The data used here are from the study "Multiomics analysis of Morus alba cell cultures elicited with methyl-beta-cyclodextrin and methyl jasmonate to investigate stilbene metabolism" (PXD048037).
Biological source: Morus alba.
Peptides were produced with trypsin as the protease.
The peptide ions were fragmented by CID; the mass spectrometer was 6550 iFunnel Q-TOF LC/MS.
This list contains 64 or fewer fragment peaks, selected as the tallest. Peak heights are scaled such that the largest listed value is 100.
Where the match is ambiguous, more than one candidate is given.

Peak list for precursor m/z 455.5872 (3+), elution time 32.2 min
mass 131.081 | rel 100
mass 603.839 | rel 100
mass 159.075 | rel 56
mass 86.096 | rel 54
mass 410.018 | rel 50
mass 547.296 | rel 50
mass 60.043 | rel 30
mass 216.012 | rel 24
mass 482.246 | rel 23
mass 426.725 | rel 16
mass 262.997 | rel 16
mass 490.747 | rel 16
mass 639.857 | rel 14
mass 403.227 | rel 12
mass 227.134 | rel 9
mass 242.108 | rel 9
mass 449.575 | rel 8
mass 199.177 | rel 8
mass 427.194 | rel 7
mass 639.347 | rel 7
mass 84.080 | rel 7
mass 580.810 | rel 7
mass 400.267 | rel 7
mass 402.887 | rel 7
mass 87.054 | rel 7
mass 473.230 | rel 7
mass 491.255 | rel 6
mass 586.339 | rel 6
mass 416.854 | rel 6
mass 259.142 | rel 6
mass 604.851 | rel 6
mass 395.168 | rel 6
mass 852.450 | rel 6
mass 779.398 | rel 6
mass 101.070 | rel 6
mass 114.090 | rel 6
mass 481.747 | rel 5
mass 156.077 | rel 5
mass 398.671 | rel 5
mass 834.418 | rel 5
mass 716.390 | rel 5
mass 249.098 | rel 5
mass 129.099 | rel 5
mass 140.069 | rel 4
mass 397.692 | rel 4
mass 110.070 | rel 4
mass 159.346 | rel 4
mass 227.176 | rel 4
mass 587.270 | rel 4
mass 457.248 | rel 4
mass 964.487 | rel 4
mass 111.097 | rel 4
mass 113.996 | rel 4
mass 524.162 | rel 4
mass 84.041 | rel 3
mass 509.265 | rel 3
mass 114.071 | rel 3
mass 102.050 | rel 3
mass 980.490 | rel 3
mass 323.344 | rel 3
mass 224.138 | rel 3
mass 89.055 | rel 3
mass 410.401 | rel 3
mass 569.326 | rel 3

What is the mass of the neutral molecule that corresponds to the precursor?
The calculation (m/z − 1.00728) × 3 returns 1363.740 Da.

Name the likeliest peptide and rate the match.
1. SALIQHEWRPK | 0.99

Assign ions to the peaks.
131.081  a2
603.839  y9 2+
159.075  b2
86.096  imm(L/I)
547.296  y8 2+
60.043  a1
482.246  y7-NH3 2+
426.725  y6 2+
490.747  y7 2+
227.134  y2-NH3
449.575  prec-H2O 3+
199.177  internal LI-CO
639.347  y10 2+
84.080  imm(K-NH3)
400.267  y3
586.339  y4
852.450  y6
779.398  b7
101.070  imm(Q)
481.747  y7-H2O 2+
834.418  y6-H2O
110.070  imm(H)
227.176  internal LI
114.071  y2-NH3 2+
980.490  y7
569.326  y4-NH3

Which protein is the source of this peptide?
Mitochondrial outer membrane protein porin of 36 kDa (L484_021090, W9R9M3, Morus notabilis), residues 238 to 248.

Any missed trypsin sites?
It has none.

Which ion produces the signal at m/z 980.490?
The ion observed at m/z 980.490 is y7. It represents the last 7 residues (QHEWRPK), charge 1+.